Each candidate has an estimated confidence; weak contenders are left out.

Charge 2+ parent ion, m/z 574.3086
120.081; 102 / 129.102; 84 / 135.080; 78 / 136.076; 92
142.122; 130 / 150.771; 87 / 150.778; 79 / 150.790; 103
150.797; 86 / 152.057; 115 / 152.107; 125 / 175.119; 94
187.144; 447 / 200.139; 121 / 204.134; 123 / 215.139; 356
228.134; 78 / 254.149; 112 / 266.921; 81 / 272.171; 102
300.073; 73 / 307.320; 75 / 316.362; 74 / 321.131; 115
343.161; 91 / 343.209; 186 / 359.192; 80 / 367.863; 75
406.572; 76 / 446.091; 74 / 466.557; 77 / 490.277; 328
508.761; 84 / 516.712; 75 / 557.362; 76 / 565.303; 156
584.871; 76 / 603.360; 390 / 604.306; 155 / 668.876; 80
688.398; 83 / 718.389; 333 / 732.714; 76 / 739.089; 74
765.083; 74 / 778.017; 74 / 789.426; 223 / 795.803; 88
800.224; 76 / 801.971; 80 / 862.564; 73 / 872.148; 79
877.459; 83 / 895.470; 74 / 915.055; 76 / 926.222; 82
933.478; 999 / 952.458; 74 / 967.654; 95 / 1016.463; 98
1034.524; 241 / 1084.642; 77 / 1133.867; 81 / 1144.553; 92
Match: LTGSADLFAPR (99%)
Modifications: none
Monoisotopic mass: 1146.6033 Da
Bond coverage: 9 of 10
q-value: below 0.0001
Source protein: Glycosyl hydrolase family 13 catalytic domain-containing protein (CHLRE_17g698850v5, A0A2K3CNS4)
Order taken from the database: G3-S4
Assigned peaks: 933.48 y9 | 187.14 a2 | 603.36 y5 | 215.14 b2 | 718.39 y6 | 490.28 y4 | 1034.52 y10 | 789.43 y7 | 343.21 y3 | 565.30 precursor-H2O++ | 254.15 b3-H2O | 120.08 Imm-F | 272.17 y2 | 175.12 y1 | 508.76 y10-H2O++ | 359.19 b4

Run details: The sample was obtained from Chlamydomonas reinhardtii. Recorded for this sample: material: soluble secretome of mating gametes; extract: SDS-PAGE gel slice, tryptic digest. Digestion: trypsin. Spectrometer: Orbitrap Fusion.